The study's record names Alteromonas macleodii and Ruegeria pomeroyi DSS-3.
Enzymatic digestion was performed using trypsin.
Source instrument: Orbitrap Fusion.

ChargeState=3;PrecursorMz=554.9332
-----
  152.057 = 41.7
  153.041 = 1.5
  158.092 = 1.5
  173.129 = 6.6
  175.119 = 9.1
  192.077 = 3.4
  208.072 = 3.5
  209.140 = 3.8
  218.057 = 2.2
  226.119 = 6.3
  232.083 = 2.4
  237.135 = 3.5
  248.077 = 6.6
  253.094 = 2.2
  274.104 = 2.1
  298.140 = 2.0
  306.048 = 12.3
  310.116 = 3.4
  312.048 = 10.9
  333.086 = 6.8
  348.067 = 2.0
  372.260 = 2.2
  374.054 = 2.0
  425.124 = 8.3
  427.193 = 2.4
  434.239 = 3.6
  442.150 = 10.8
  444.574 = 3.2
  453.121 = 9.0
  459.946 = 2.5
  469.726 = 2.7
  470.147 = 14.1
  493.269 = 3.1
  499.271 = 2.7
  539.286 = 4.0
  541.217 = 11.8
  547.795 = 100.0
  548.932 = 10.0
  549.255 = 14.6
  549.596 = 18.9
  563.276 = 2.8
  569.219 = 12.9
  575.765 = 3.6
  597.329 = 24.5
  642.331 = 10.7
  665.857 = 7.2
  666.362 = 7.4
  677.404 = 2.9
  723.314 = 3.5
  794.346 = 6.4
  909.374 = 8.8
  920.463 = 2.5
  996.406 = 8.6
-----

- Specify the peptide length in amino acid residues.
  The peptide has 15 residues.

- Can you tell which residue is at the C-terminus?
  Arginine (R)

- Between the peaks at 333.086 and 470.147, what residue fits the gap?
  They sit 137.061 apart, and that matches histidine (H) (residue mass 137.059).

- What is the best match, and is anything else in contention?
  - C(cam)GDHVPQARPQNAGR	confident

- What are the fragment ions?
  547.795: y10(2+); 597.329: y11(2+); 549.255: p-NH3(3+); 470.147: b4; 569.219: b5; 541.217: a5; 442.150: a4; 642.331: y6; 548.932: p-H2O(3+); 175.119: y1; 666.362: y12(2+)+i; 665.857: y12(2+); 333.086: b3; 226.119: int. PQ; 539.286: y10-NH3(2+); 209.140: int. HV-CO; 237.135: int. HV; 310.116: int. GDH; 499.271: y9(2+); 218.057: b2; 253.094: int. DH; 158.092: y1-NH3

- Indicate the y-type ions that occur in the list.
  y1, y6, y9, y10, y11 and y12.

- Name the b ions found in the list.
  b2, b3, b4 and b5.

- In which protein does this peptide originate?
  Amino acid ABC transporter, periplasmic substrate-binding protein, putative (SPO1516, Q5LT98, Ruegeria pomeroyi), residues 30 to 44.